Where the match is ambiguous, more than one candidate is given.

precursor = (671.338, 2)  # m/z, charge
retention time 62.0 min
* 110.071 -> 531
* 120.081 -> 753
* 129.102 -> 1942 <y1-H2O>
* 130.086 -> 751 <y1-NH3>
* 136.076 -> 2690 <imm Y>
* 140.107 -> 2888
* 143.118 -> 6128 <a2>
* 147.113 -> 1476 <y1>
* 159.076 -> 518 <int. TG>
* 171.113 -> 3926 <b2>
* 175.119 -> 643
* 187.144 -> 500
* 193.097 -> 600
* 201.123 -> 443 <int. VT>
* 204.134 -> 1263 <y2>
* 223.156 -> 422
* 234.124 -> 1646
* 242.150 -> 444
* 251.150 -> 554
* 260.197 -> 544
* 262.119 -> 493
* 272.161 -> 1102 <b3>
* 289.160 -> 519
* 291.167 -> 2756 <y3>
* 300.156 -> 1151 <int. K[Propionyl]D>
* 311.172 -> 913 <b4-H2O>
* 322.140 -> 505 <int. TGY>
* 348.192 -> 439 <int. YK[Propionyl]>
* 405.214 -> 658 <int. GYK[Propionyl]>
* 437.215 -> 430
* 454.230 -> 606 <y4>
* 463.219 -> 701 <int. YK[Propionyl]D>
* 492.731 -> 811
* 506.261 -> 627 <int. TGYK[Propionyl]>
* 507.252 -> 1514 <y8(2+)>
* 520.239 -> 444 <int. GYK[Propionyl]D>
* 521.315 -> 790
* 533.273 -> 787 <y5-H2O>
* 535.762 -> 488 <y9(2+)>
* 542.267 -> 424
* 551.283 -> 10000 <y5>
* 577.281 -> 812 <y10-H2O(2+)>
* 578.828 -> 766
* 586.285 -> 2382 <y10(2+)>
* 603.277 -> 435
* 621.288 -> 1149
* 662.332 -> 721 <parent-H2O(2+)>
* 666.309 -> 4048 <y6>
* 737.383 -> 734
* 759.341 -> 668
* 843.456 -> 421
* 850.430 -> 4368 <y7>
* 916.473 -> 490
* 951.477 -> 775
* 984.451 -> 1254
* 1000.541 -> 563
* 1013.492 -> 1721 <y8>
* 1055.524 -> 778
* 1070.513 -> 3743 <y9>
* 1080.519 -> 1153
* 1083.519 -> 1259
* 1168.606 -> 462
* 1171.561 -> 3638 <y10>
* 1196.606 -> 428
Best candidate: AVTGYK[Propionyl]DPYSGK
Assignment confidence: probable
PTMs: propionylation on K6 | Formula: C61H92N14O20 | Explained intensity: 72% | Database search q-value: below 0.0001 | Source protein: Plectin (PLEC, Q15149) | Protein positions: 4147-4158 | Organism: Homo sapiens

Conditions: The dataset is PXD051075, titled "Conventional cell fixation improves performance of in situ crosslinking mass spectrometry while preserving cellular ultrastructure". The study covers Escherichia coli and Homo sapiens. Live, formaldehyde-fixed or fixed+permeabilized A549 cells labeled with 1 mM NHS ester for 30 min, Tris-quenched, formaldehyde reversed by boiling, SP3 cleanup, trypsin digest, C18 ZipTip; nanoLC C18 50 cm, Orbitrap Eclipse DDA stepped HCD. Sample details: strain: A549; material: cells; treatment: 4% formaldehyde fixation; dose: 1 mM labeling reagent; time: 30 min labeling; medium: Ham's F-12K with 10% FBS. Protein cleavage by trypsin. Instrument used: Orbitrap Eclipse. Fragmentation used: HCD.